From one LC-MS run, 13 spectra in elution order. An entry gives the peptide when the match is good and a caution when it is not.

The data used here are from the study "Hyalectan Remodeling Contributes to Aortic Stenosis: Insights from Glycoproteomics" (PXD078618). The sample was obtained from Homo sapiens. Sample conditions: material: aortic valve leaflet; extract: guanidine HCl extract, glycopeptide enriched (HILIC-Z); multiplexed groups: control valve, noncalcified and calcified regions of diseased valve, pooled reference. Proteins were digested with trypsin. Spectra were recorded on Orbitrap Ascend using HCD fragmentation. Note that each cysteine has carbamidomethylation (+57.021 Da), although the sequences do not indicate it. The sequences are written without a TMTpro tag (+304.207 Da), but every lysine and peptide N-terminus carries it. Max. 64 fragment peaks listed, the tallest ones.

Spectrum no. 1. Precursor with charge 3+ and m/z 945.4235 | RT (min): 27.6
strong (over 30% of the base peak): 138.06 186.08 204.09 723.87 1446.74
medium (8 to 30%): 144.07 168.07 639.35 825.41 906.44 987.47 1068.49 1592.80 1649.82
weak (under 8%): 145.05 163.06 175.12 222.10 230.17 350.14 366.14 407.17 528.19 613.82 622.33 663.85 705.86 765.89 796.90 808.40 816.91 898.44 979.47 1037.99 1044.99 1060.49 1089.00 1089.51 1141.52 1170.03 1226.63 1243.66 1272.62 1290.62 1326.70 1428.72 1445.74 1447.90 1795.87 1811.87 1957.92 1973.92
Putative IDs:
  ANDTSYIR with an N-glycan of about 1591 Da, composition not settled (prob. 90%)
Fragment annotation:
138.06 → HexNAc fragment oxonium
144.07 → HexNAc fragment oxonium
168.07 → HexNAc-2H2O oxonium
175.12 → y(1)
186.08 → HexNAc-H2O oxonium
204.09 → HexNAc oxonium
366.14 → HexHexNAc oxonium
528.19 → Hex2HexNAc oxonium
622.33 → Y0²⁺
639.35 → y(5)
723.87 → Y1²⁺
796.90 → Y1+Fuc²⁺
825.41 → Y2²⁺
898.44 → Y2+Fuc²⁺
906.44 → Y3²⁺
987.47 → Y4²⁺
1068.49 → Y5²⁺
1243.66 → Y0
1446.74 → Y1
1592.80 → Y1+Fuc
1649.82 → Y2
1795.87 → Y2+Fuc
1811.87 → Y3
1973.92 → Y4

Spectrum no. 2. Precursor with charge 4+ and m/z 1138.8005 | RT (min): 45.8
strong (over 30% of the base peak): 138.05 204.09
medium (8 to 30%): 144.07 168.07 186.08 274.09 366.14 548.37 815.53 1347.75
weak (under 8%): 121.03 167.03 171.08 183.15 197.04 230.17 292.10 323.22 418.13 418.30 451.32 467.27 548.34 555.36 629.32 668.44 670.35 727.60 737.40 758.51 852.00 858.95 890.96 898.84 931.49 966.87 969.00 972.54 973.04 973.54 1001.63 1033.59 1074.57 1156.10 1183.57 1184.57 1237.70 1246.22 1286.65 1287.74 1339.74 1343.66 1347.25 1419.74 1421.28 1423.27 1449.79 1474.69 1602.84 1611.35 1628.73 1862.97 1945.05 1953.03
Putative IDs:
  LHINHNNLTESVGPLPK plus an N-glycan near 2061 Da; its composition is open (prob. 90%)
Fragment annotation:
138.05 → HexNAc fragment oxonium
144.07 → HexNAc fragment oxonium
168.07 → HexNAc-2H2O oxonium
186.08 → HexNAc-H2O oxonium
204.09 → HexNAc oxonium
366.14 → HexHexNAc oxonium
418.30 → b(1)
451.32 → y(1)
548.37 → y(2)
555.36 → b(2)
668.44 → b(3)
737.40 → b(10)-NH3²⁺
758.51 → y(4)
815.53 → y(5)
858.95 → b(13)-NH3²⁺
898.84 → Y1³⁺
972.54 → b(15)²⁺
973.04 → b(15)²⁺ isotope
973.54 → b(15)²⁺ 2nd isotope
1001.63 → y(7)
1033.59 → b(6)
1074.57 → Y4³⁺
1246.22 → Y0²⁺
1347.75 → Y1²⁺
1611.35 → Y4²⁺

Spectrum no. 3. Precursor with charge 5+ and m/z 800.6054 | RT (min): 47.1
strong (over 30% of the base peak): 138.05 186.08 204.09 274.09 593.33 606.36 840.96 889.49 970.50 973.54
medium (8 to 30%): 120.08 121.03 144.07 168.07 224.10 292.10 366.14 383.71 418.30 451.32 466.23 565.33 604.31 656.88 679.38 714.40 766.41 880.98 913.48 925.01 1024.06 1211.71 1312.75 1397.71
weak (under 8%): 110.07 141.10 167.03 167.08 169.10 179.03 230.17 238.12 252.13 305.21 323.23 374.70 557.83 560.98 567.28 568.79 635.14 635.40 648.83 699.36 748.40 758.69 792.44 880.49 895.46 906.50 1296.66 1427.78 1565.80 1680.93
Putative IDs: none found

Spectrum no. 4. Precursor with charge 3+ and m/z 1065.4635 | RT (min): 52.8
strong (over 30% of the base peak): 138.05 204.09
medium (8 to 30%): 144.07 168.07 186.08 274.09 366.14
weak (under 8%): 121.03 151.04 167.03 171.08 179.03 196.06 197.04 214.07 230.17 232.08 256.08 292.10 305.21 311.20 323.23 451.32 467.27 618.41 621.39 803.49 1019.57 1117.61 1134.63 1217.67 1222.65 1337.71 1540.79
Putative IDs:
  SIINATDP, glycosylated (about 2060 Da of glycan, composition uncertain) (prob. 90%)
Fragment annotation:
138.05 → HexNAc fragment oxonium
144.07 → HexNAc fragment oxonium
168.07 → HexNAc-2H2O oxonium
186.08 → HexNAc-H2O oxonium
204.09 → HexNAc oxonium
274.09 → NeuAc-H2O oxonium
292.10 → NeuAc oxonium
305.21 → whole tag
366.14 → HexHexNAc oxonium
618.41 → b(3)
803.49 → b(5)
1019.57 → b(7)
1134.63 → Y0
1337.71 → Y1
1540.79 → Y2

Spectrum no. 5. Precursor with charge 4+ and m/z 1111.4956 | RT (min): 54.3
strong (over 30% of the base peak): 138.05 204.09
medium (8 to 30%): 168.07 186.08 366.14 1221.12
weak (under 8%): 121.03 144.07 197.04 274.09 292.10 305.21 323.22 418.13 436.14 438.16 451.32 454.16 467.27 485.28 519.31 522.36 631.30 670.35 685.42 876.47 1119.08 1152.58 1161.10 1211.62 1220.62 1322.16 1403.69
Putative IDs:
  VDLEDFEN[Glycan:HexNAc4Hex5NeuAc2]NTAYAK selected as M+1 (prob. 90%)
Fragment annotation:
138.05 → HexNAc fragment oxonium
144.07 → HexNAc fragment oxonium
168.07 → HexNAc-2H2O oxonium
186.08 → HexNAc-H2O oxonium
204.09 → HexNAc oxonium
274.09 → NeuAc-H2O oxonium
292.10 → NeuAc oxonium
305.21 → whole tag
366.14 → HexHexNAc oxonium
451.32 → y(1)
519.31 → b(2)
522.36 → y(2)
685.42 → y(3)
876.47 → b(5)
1119.08 → Y0²⁺
1152.58 → b(7)
1220.62 → Y1²⁺
1221.12 → Y1²⁺ isotope
1322.16 → Y2²⁺

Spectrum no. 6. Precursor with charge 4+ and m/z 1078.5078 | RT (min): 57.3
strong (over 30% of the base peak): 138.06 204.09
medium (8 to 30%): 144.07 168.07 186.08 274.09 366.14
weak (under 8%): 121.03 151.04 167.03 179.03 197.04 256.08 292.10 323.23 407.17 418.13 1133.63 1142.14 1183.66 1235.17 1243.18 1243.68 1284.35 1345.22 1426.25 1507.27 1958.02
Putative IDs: not identified

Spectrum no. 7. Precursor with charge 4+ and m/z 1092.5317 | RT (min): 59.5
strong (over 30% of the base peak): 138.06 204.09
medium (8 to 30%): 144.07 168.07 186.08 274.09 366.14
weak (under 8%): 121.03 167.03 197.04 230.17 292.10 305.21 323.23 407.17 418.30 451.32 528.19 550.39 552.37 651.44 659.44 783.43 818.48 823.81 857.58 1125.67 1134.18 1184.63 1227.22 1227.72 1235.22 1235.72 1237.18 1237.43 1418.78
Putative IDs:
  LLQVVYLHSNN[Glycan:HexNAc5Hex5NeuAc1]ITK (prob. 90%)
Fragment annotation:
138.06 → HexNAc fragment oxonium
144.07 → HexNAc fragment oxonium
168.07 → HexNAc-2H2O oxonium
186.08 → HexNAc-H2O oxonium
204.09 → HexNAc oxonium
274.09 → NeuAc-H2O oxonium
292.10 → NeuAc oxonium
305.21 → whole tag
366.14 → HexHexNAc oxonium
418.30 → b(1)
451.32 → y(1)
528.19 → Hex2HexNAc oxonium
552.37 → y(2)
659.44 → b(3)
818.48 → Y1³⁺
857.58 → b(5)
1125.67 → Y0²⁺
1227.22 → Y1²⁺
1227.72 → Y1²⁺ isotope

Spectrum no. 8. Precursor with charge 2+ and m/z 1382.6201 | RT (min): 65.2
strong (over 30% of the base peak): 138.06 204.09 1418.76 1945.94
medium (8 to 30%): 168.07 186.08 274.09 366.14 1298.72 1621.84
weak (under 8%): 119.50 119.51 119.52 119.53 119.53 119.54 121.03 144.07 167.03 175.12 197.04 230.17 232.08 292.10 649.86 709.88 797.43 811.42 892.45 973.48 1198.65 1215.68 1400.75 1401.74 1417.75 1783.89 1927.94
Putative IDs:
  N[Glycan:HexNAc3Hex4NeuAc1]GSLFAFR (prob. 90%)
Fragment annotation:
138.06 → HexNAc fragment oxonium
144.07 → HexNAc fragment oxonium
168.07 → HexNAc-2H2O oxonium
175.12 → y(1)
186.08 → HexNAc-H2O oxonium
204.09 → HexNAc oxonium
274.09 → NeuAc-H2O oxonium
292.10 → NeuAc oxonium
366.14 → HexHexNAc oxonium
709.88 → Y1²⁺
797.43 → y(7)
811.42 → Y2²⁺
892.45 → Y3²⁺
973.48 → Y4²⁺
1215.68 → Y0
1418.76 → Y1
1621.84 → Y2
1783.89 → Y3
1945.94 → Y4

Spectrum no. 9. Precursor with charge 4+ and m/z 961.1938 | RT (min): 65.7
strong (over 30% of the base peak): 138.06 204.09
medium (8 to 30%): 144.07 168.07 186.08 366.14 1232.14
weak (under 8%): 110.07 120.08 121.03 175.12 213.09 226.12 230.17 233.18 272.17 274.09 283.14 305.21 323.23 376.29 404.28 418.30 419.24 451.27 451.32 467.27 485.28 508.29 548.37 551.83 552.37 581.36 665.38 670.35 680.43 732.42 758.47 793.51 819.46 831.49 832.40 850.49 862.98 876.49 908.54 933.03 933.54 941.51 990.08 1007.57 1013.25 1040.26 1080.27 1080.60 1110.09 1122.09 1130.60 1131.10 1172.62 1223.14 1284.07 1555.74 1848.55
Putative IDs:
  IYVLDGTQNDTAFVFPR, glycosylated (about 1582 Da of glycan, composition uncertain) (prob. 90%)
Fragment annotation:
120.08 → imm. F
138.06 → HexNAc fragment oxonium
144.07 → HexNAc fragment oxonium
168.07 → HexNAc-2H2O oxonium
175.12 → y(1)
186.08 → HexNAc-H2O oxonium
204.09 → HexNAc oxonium
272.17 → y(2)
305.21 → whole tag
366.14 → HexHexNAc oxonium
418.30 → b(1)
419.24 → y(3)
581.36 → b(2)
665.38 → y(5)
680.43 → b(3)
793.51 → b(4)
819.46 → y(7)-H2O
908.54 → b(5)
1130.60 → Y0²⁺
1131.10 → Y0²⁺ isotope
1232.14 → Y1²⁺

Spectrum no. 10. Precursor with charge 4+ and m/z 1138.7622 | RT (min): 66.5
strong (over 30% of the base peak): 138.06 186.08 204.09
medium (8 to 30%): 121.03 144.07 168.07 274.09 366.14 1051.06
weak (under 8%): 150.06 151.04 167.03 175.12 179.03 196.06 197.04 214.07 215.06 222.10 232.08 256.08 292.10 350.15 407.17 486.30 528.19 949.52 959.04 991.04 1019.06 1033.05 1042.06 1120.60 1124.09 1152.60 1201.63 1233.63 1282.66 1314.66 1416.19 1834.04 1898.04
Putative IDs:
  M[Oxidation]IENGSLSFLPTLR carrying about 2653 Da of N-glycan of unsettled composition, taking the precursor as the M+1 isotope peak (prob. 90%)
Fragment annotation:
138.06 → HexNAc fragment oxonium
144.07 → HexNAc fragment oxonium
168.07 → HexNAc-2H2O oxonium
175.12 → y(1)
186.08 → HexNAc-H2O oxonium
204.09 → HexNAc oxonium
274.09 → NeuAc-H2O oxonium
292.10 → NeuAc oxonium
366.14 → HexHexNAc oxonium
486.30 → y(4)
528.19 → Hex2HexNAc oxonium
949.52 → Y0²⁺
1051.06 → Y1²⁺
1124.09 → Y1+Fuc²⁺
1152.60 → b(8)
1233.63 → Y3²⁺
1314.66 → Y4²⁺
1898.04 → Y0

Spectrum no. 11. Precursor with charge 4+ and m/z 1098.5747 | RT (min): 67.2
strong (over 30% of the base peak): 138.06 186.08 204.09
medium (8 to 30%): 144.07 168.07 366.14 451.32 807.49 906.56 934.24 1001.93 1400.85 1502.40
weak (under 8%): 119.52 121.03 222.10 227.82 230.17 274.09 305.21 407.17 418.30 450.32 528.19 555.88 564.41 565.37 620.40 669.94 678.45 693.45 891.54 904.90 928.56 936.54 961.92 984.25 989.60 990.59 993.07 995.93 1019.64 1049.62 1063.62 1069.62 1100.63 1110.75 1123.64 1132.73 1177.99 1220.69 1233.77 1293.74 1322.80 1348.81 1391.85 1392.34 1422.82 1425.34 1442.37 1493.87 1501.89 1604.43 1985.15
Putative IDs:
  IFLKEVNDTLLVNELK plus an N-glycan near 1591 Da; its composition is open (prob. 90%)
Fragment annotation:
138.06 → HexNAc fragment oxonium
144.07 → HexNAc fragment oxonium
168.07 → HexNAc-2H2O oxonium
186.08 → HexNAc-H2O oxonium
204.09 → HexNAc oxonium
305.21 → whole tag
366.14 → HexHexNAc oxonium
418.30 → b(1)
451.32 → y(1)
528.19 → Hex2HexNAc oxonium
555.88 → b(4)²⁺
564.41 → y(2)
565.37 → b(2)
620.40 → b(5)²⁺
669.94 → b(6)²⁺
678.45 → b(3)
693.45 → y(3)
807.49 → y(4)
891.54 → b(10)²⁺
906.56 → y(5)
934.24 → Y0³⁺
1001.93 → Y1³⁺
1019.64 → y(6)
1069.62 → Y2³⁺
1110.75 → b(4)
1123.64 → Y3³⁺
1132.73 → y(7)
1233.77 → y(8)
1348.81 → y(9)
1400.85 → Y0²⁺
1502.40 → Y1²⁺

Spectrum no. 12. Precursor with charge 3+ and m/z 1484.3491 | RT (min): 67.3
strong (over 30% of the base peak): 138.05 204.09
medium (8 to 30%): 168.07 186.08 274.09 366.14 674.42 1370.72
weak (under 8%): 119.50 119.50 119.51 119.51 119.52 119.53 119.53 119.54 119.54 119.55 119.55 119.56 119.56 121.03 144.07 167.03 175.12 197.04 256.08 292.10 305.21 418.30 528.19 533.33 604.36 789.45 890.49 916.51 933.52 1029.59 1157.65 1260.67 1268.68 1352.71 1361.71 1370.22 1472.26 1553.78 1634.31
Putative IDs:
  LDAPTNLQFVN[Glycan:HexNAc4Hex5NeuAc1]ETDSTVLVR selected as M+1 (prob. 90%)
Fragment annotation:
138.05 → HexNAc fragment oxonium
144.07 → HexNAc fragment oxonium
168.07 → HexNAc-2H2O oxonium
175.12 → y(1)
186.08 → HexNAc-H2O oxonium
204.09 → HexNAc oxonium
274.09 → NeuAc-H2O oxonium
292.10 → NeuAc oxonium
305.21 → whole tag
366.14 → HexHexNAc oxonium
418.30 → b(1)
528.19 → Hex2HexNAc oxonium
533.33 → b(2)
604.36 → b(3)
674.42 → y(6)
789.45 → y(7)
890.49 → y(8)
916.51 → b(6)
1029.59 → b(7)
1157.65 → b(8)
1268.68 → Y0²⁺
1361.71 → y(12)-H2O
1370.22 → Y1²⁺
1370.72 → Y1²⁺ isotope

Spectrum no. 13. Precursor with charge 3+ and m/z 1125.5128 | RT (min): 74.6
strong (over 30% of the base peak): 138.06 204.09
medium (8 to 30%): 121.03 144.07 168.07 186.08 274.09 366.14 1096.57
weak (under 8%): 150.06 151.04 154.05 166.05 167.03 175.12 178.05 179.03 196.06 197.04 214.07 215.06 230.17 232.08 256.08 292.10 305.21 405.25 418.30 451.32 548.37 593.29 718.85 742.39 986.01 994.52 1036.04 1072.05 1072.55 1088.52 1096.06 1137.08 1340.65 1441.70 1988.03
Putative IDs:
  LAN[Glycan:HexNAc3Hex3NeuAc1]LTQGEDQYYLR (prob. 90%)
Fragment annotation:
138.06 → HexNAc fragment oxonium
144.07 → HexNAc fragment oxonium
168.07 → HexNAc-2H2O oxonium
175.12 → y(1)
186.08 → HexNAc-H2O oxonium
204.09 → HexNAc oxonium
274.09 → NeuAc-H2O oxonium
292.10 → NeuAc oxonium
305.21 → whole tag
366.14 → HexHexNAc oxonium
418.30 → b(1)
742.39 → y(5)
994.52 → Y0²⁺
1096.06 → Y1²⁺
1096.57 → Y1²⁺ isotope
1988.03 → Y0